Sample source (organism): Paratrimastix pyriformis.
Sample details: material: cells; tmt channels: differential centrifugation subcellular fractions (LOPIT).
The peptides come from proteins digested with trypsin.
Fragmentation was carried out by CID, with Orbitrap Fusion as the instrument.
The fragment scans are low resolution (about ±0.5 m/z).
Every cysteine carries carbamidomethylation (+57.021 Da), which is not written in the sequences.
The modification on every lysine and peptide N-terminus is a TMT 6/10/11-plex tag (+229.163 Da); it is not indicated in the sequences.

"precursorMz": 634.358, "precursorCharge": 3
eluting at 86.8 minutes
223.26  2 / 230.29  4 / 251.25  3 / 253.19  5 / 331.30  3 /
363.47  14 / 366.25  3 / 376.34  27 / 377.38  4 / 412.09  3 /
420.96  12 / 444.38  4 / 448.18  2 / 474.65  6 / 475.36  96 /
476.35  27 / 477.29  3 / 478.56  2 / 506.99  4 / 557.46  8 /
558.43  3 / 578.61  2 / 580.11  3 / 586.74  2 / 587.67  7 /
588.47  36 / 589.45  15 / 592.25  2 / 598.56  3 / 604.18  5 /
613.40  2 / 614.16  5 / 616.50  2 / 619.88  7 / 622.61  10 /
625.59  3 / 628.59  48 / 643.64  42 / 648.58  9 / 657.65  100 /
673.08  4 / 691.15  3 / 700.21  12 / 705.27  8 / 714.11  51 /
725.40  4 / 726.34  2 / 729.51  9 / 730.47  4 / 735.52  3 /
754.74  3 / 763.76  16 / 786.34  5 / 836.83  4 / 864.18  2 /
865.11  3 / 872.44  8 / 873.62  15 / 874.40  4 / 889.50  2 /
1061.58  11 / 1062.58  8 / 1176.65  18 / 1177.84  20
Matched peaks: 331.30 (b1+), 363.47 (y4++), 376.34 (y1+), 377.38 (y1+ isotope), 420.96 (y5++), 444.38 (b2+), 475.36 (y2+), 476.35 (y2+ isotope), 478.56 (y6++), 506.99 (y7++), 557.46 (b3+), 558.43 (b3+ isotope), 588.47 (y3+), 589.45 (y3+ isotope), 648.58 (b10-H2O++), 657.65 (b10++), 673.08 (y10++), 714.11 (b11++), 725.40 (y4+), 726.34 (y4+ isotope), 729.51 (b5+ or y11++), 763.76 (b12++), 889.50 (b6+), 1061.58 (b8+), 1062.58 (b8+ isotope), 1176.65 (b9+)
Likeliest peptide: TLLATCGDDHIVK
Estimated probability: 99%
Could also be: none in contention
Modifications: only the fixed ones
Elemental formula: C77[13C]8H143N19[15N]2O25S
Matched intensity: 65%
Cleavages seen: 10 of 12
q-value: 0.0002
From protein: Cytosolic iron-sulfur protein assembly protein CIAO1 homolog (PAPYR_1294, A0ABQ8USK4)
Organism: Paratrimastix pyriformis